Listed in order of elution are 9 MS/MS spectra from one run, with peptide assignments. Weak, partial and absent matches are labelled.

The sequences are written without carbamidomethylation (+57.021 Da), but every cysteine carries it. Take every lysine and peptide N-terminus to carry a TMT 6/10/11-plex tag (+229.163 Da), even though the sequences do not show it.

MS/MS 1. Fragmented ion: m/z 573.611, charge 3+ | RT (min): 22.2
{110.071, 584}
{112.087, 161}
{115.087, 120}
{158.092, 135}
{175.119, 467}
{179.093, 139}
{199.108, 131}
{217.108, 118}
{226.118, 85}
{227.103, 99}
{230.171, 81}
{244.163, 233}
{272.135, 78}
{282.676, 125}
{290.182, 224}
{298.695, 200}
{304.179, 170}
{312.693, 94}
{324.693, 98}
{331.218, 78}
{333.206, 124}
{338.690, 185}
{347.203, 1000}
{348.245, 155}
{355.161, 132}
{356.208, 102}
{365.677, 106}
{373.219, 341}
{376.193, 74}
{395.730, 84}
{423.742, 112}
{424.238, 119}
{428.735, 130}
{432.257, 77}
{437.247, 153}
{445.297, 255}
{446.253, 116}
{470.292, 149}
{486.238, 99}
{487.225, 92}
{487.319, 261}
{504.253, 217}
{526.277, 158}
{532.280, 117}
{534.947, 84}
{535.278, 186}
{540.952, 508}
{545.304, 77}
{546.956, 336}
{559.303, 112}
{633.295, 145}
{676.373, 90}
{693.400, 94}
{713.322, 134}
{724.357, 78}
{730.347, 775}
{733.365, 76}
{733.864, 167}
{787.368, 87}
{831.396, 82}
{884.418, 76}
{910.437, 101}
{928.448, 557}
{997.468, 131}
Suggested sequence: TRHSPT(+79.97)PQ(+0.98)QSNR
Match probability: 0.90
Fragment annotation: immonium H at 110.071, immonium R-NH3 at 112.087, y1-NH3 at 158.092, y1 at 175.119, internal-PQ(+0.98)-CO at 199.108, internal-PQ(+0.98) at 227.103, intact tag at 230.171, b2²⁺ at 244.163, y2-NH3 at 272.135, b3-NH3²⁺ at 304.179, b3²⁺ at 312.693, b1 at 331.218, b4-H2O²⁺ at 347.203, internal-PQ(+0.98)Q at 355.161, b4²⁺ at 356.208, y6²⁺ at 365.677, y3 at 376.193, b5-H2O²⁺ at 395.730, b6-H3PO4²⁺ at 446.253, b2-NH3 at 470.292, y4-H2O at 486.238, y4-NH3 at 487.225, b2 at 487.319, y4 at 504.253, precursor-H3PO4³⁺ at 540.952, b8-H3PO4²⁺ at 559.303, y5 at 633.295, b4-H2O at 693.400, y6-NH3 at 713.322, y6 at 730.347, y8-H3PO4 at 910.437, y9-H3PO4 at 997.468

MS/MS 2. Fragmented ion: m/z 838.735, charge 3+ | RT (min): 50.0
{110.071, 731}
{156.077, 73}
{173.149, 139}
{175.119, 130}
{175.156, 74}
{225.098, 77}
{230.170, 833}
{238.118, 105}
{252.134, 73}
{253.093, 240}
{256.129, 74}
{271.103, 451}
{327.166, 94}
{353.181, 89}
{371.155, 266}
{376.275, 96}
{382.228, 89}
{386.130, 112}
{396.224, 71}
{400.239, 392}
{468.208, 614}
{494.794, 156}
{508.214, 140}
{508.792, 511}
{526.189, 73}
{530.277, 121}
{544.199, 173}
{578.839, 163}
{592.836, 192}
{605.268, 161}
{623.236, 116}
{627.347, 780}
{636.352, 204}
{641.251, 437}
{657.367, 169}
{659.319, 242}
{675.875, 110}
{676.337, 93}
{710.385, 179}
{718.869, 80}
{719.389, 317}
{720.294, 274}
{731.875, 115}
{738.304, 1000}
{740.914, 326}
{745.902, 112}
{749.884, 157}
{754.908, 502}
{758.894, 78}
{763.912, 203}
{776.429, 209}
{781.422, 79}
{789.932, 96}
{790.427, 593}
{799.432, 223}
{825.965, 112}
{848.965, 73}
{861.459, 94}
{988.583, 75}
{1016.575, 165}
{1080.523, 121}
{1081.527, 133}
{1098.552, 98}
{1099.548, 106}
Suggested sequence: GNEEKPAS(+79.97)PSAAVPPGTDHD
Match probability: 0.95
Fragment annotation: immonium H at 110.071, intact tag at 230.170, internal-PSA-H2O at 238.118, internal-PPG at 252.134, y2-H2O at 253.093, internal-PSA at 256.129, y2 at 271.103, internal-PSAA at 327.166, internal-PPGT at 353.181, internal-PGTD at 371.155, y3 at 386.130, internal-PPGTD at 468.208, internal-PGTDH at 508.214, b5²⁺ at 508.792, y5-H2O at 526.189, b3 at 530.277, y5 at 544.199, b7²⁺ at 592.836, internal-PPGTDH at 605.268, y6-H2O at 623.236, b8-H3PO4²⁺ at 627.347, y6 at 641.251, b4 at 659.319, b9-H3PO4²⁺ at 675.875, b8²⁺ at 676.337, b10-H3PO4²⁺ at 719.389, y7-H2O at 720.294, y7 at 738.304, b11-H3PO4²⁺ at 754.908, b12-H3PO4²⁺ at 790.427, a5 at 988.583, b5 at 1016.575

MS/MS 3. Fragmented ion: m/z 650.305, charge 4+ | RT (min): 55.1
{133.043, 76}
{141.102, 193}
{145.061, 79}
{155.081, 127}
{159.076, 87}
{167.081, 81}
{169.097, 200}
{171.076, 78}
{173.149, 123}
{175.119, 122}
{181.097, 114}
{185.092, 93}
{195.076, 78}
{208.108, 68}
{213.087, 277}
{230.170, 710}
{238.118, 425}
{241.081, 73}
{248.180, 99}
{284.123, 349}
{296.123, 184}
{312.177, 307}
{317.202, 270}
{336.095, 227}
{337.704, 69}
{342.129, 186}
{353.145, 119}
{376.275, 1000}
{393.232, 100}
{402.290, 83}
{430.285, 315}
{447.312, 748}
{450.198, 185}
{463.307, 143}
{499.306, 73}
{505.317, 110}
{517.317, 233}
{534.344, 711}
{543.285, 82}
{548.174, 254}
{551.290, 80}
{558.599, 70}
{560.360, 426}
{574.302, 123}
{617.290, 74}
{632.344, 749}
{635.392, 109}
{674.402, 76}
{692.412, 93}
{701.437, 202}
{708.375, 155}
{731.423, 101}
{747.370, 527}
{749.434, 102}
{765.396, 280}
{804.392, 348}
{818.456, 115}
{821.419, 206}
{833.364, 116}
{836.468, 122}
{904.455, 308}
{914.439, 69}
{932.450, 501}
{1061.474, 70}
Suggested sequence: SLSDN(+0.98)GQPGT(+79.97)PDPADSGGTSAK
Match probability: 0.90
Fragment annotation: internal-PA-CO at 141.102, internal-SG at 145.061, internal-PG at 155.081, internal-GT at 159.076, internal-PA at 169.097, internal-PD-CO at 185.092, internal-PD at 213.087, intact tag at 230.170, internal-DPA at 284.123, b1 at 317.202, internal-PGT(+79.97) at 336.095, y5-H2O²⁺ at 337.704, y1 at 376.275, a2 at 402.290, b2 at 430.285, y2 at 447.312, b3-H2O at 499.306, b3 at 517.317, y3 at 534.344, internal-PGT(+79.97)PD at 548.174, y10-H2O²⁺ at 551.290, b4 at 632.344, y4 at 635.392, y5-H2O at 674.402, y5 at 692.412, y6-H2O at 731.423, b5 at 747.370, y6 at 749.434, b6 at 804.392, y7-H2O at 818.456, y7 at 836.468, a7 at 904.455, b7-H2O at 914.439, b7 at 932.450

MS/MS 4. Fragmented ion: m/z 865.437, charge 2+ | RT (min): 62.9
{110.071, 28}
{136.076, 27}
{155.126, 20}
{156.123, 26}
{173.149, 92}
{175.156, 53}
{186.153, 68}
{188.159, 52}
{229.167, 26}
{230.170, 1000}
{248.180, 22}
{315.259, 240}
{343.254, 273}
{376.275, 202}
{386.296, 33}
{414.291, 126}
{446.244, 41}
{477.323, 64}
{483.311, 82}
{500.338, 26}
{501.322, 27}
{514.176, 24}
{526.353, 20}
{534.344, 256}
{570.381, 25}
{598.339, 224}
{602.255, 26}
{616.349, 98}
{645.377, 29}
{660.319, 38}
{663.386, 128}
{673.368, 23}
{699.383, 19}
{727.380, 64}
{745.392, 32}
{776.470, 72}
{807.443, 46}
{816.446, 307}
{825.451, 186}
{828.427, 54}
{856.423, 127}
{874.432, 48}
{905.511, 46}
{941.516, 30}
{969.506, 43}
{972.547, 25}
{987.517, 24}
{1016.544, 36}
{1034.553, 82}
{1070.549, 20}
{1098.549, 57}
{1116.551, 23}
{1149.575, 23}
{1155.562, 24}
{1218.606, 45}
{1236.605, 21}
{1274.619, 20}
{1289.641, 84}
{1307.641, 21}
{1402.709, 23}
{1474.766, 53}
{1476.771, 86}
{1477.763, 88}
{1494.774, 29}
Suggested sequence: IASDEEIQ(+0.98)GT(+79.97)K
Match probability: 0.90
Fragment annotation: intact tag at 230.170, a1 at 315.259, b1 at 343.254, y1 at 376.275, a2 at 386.296, b2 at 414.291, b3-H2O at 483.311, b3 at 501.322, b4-H2O at 598.339, b4 at 616.349, y4-H3PO4 at 645.377, b5-H2O at 727.380, b5 at 745.392, precursor-H3PO4²⁺ at 816.446, b6 at 874.432, b7-H2O at 969.506, b7 at 987.517, y7-H3PO4 at 1016.544, b8-H2O at 1098.549, b8 at 1116.551, b9-H2O at 1155.562, y9-H3PO4 at 1218.606, y10-H3PO4 at 1289.641

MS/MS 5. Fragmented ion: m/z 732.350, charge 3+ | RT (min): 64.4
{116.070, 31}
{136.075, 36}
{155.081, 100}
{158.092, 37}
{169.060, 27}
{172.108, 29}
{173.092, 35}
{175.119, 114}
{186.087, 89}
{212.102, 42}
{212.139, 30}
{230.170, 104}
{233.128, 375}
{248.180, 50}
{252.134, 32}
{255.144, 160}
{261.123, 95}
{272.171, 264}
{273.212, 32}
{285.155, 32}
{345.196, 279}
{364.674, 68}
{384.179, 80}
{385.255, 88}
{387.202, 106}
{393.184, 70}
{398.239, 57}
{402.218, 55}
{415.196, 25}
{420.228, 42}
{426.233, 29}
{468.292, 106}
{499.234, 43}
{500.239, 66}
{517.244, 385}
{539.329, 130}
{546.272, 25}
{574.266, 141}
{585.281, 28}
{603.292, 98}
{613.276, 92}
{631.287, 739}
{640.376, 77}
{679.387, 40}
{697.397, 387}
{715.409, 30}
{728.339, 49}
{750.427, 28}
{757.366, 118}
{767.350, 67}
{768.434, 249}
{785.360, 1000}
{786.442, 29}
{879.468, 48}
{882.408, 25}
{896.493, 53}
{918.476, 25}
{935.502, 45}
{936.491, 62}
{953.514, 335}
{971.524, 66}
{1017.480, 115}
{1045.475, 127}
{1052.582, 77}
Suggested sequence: DSNGPSDPGGGIEMSEFIR as its M+1 isotope
Match probability: 0.35
Fragment annotation: y1-NH3 at 158.092, y1 at 175.119, intact tag at 230.170, b1 at 345.196, b3 at 546.272, b4-H2O at 585.281, b4 at 603.292

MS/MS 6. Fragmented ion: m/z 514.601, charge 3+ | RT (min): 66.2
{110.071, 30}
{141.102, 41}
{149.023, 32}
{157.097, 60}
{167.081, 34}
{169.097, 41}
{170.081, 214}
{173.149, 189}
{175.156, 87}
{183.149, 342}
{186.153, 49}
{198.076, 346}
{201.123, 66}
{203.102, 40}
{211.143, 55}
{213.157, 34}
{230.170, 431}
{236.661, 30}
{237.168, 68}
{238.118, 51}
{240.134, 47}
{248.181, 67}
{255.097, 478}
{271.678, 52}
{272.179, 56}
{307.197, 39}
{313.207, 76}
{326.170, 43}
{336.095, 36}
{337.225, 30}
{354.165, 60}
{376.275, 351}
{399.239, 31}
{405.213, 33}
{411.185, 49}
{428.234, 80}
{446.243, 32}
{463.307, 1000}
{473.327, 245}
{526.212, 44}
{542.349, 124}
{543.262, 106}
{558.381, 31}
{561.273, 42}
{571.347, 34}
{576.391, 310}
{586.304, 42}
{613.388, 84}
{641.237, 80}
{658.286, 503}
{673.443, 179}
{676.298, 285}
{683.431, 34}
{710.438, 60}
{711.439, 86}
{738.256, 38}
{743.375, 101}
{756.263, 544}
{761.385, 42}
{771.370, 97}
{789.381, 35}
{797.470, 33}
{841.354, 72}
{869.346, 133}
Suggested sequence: T(+79.97)DDDLPISK
Match probability: 0.99
Fragment annotation: internal-LP-CO at 183.149, internal-IS at 201.123, internal-LP at 211.143, intact tag at 230.170, internal-DLP at 326.170, y4²⁺ at 337.225, y1 at 376.275, b1 at 411.185, b2-H3PO4 at 428.234, y2 at 463.307, b2 at 526.212, b3-H3PO4 at 543.262, y3-H2O at 558.381, y3 at 576.391, b3 at 641.237, b4-H3PO4 at 658.286, y4 at 673.443, b4-H2O at 738.256, b4 at 756.263, b5-H3PO4 at 771.370, a5 at 841.354, b5 at 869.346

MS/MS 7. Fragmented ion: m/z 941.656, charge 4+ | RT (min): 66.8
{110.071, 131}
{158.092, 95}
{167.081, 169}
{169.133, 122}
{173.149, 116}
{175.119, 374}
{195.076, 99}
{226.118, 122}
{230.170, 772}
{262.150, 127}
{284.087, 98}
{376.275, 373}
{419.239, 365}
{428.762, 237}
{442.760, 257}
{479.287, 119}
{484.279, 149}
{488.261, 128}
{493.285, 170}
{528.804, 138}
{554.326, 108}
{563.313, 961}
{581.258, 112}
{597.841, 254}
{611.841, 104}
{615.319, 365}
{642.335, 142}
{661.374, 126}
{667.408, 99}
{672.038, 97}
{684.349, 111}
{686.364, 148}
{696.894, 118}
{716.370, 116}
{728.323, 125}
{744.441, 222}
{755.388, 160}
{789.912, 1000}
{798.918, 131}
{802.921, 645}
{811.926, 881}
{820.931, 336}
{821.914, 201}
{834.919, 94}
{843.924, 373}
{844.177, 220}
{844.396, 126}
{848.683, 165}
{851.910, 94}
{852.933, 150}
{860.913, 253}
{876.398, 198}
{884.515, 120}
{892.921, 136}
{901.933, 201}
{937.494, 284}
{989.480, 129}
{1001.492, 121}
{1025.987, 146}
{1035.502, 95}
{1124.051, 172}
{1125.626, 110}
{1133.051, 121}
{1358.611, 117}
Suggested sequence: RQGLAETAS(+79.97)PVAVS(+79.97)LRS(+79.97)DGS(+79.97)ENLCTPQQSR
Match probability: 0.85
Fragment annotation: y1-NH3 at 158.092, y1 at 175.119, intact tag at 230.170, y2 at 262.150, b6²⁺ at 442.760, b7-H2O²⁺ at 484.279, b7²⁺ at 493.285, b8²⁺ at 528.804, b3-NH3 at 554.326, b9-H3PO4²⁺ at 563.313, b10-H3PO4²⁺ at 611.841, y5 at 615.319, b11-H3PO4²⁺ at 661.374, b4-NH3 at 667.408, b12-H3PO4²⁺ at 696.894, y6 at 716.370, y7 at 876.398, b6 at 884.515, y8 at 989.480, b9-H3PO4 at 1125.626, y12-H3PO4 at 1358.611

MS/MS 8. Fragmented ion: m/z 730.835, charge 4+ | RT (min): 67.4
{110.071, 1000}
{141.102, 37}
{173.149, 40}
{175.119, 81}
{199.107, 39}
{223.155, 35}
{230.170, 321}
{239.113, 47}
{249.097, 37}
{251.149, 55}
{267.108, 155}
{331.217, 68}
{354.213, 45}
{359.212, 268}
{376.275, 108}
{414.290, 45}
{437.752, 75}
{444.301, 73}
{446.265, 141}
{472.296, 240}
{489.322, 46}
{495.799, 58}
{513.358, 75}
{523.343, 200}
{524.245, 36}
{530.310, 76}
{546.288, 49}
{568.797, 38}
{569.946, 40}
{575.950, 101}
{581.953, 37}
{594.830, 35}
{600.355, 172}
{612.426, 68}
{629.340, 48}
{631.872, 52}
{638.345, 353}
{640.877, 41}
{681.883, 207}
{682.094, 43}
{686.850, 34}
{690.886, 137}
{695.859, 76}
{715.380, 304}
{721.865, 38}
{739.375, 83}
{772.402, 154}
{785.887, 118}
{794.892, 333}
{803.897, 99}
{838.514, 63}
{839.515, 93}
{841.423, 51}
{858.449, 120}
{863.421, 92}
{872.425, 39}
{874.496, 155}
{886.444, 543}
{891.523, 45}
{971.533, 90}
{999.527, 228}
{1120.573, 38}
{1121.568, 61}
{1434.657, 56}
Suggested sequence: EIQN(+0.98)GNLHES(+79.97)DSES(+79.97)VPRDFK
Match probability: 0.90
Fragment annotation: immonium H at 110.071, internal-LH-CO at 223.155, intact tag at 230.170, internal-HE-CO at 239.113, internal-HE-H2O at 249.097, internal-LH at 251.149, internal-HE at 267.108, a1 at 331.217, b1 at 359.212, y1 at 376.275, y5-NH3²⁺ at 437.752, a2 at 444.301, y5²⁺ at 446.265, b2 at 472.296, y6²⁺ at 495.799, y2 at 523.343, y7-H3PO4²⁺ at 530.310, b8²⁺ at 568.797, y8-H3PO4²⁺ at 594.830, b3 at 600.355, y9-H3PO4²⁺ at 638.345, y10-H3PO4²⁺ at 695.859, b4 at 715.380, b5 at 772.402, a6 at 858.449, y5-NH3 at 874.496, b6 at 886.444, y5 at 891.523, a7 at 971.533, b7 at 999.527

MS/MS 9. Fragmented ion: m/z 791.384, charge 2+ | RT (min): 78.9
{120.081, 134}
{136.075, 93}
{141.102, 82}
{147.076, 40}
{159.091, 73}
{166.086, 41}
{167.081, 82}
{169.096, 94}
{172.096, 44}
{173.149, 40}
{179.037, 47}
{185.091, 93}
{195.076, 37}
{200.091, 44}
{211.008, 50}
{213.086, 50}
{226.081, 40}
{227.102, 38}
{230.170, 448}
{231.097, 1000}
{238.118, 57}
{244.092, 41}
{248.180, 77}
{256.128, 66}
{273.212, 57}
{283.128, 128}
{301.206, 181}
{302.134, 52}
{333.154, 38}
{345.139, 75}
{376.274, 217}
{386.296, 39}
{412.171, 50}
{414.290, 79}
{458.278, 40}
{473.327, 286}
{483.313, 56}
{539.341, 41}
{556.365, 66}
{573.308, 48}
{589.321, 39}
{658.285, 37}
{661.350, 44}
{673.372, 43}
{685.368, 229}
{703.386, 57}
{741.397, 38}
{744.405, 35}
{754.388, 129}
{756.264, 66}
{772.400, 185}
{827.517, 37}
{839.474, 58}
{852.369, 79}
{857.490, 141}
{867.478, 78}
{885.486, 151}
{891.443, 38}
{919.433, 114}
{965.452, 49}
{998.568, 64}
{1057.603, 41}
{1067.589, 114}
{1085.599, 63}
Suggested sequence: ALS(+79.97)SDSILSPAPD
Match probability: 0.65
Alternative assignments: ALSS(+79.97)DSILSPAPD (0.20); ALSSDS(+79.97)ILSPAPD (0.05)
Fragment annotation (top candidate): y2-H2O at 213.086, intact tag at 230.170, y2 at 231.097, internal-SPA-H2O at 238.118, internal-SPA at 256.128, a1 at 273.212, b1 at 301.206, y3 at 302.134, a2 at 386.296, b2 at 414.290, b3-H3PO4 at 483.313, b5-H3PO4 at 685.368, b6-H3PO4 at 772.400, b6-H2O at 852.369, b7-H3PO4 at 885.486, b7-H2O at 965.452, b8-H3PO4 at 998.568, b9-H3PO4 at 1085.599

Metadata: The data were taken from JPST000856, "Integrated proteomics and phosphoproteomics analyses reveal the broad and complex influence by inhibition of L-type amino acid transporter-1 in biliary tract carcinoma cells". The sample analysed here came from Homo sapiens. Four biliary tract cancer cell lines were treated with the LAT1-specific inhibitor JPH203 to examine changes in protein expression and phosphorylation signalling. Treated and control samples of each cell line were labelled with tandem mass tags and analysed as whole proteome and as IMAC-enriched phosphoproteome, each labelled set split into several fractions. Proteolysis: trypsin. MS instrument: Q Exactive.